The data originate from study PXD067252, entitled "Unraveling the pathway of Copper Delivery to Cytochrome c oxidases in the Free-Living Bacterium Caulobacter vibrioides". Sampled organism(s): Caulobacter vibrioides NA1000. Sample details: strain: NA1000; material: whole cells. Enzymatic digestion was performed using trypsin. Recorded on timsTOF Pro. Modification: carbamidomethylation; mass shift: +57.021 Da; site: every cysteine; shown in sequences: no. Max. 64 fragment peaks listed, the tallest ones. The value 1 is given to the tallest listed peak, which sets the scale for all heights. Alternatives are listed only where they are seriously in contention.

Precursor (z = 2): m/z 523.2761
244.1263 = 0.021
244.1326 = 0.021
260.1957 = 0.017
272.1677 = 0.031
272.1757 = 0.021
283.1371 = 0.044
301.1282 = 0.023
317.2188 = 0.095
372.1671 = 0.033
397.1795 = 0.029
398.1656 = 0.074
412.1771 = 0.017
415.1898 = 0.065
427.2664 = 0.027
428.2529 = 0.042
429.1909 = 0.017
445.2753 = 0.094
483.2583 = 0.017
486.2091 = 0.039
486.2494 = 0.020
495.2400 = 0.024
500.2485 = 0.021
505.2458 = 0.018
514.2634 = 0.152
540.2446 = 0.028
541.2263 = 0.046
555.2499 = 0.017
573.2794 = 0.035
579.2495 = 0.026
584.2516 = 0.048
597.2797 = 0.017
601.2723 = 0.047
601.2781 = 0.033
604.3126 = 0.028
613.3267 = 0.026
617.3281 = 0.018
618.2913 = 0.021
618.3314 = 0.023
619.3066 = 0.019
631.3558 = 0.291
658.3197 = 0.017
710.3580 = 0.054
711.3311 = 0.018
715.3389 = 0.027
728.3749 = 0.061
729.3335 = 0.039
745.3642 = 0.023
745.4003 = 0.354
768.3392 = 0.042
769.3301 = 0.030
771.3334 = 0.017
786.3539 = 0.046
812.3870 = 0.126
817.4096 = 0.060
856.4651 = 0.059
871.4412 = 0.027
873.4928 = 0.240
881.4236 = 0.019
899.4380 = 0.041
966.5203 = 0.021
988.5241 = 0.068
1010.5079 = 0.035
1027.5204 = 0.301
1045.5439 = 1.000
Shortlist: {"GDKNWQGIK": "99%"}
Precursor error: +2.3 ppm; Share of listed intensity explained: 70%; Bond coverage: 8 of 8
Peak assignments: 260.20 y2 +IK | 317.22 y3 +G | 445.28 y4 +Q | 631.36 y5 +W | 745.40 y6 +N | 873.49 y7 +K | 988.52 y8 +D | 415.19 b4 | 601.27 b5 +W | 729.33 b6 +Q | 786.35 b7 +G | 899.44 b8 +I | 427.27 y4-H2O | 428.25 y4-NH3 | 728.37 y6-NH3 | 856.47 y7-NH3 | 486.25 y8-NH3^2 | 283.14 b3-H2O | 397.18 b4-H2O | 398.17 b4-NH3 | 584.25 b5-NH3 | 768.34 b7-H2O | 769.33 b7-NH3 | 881.42 b8-H2O | 573.28 a5 | 871.44 a8 | 1045.54 parent | 301.13 internal NW | 372.17 internal WQG | 429.19 internal NWQ | 486.21 internal NWQG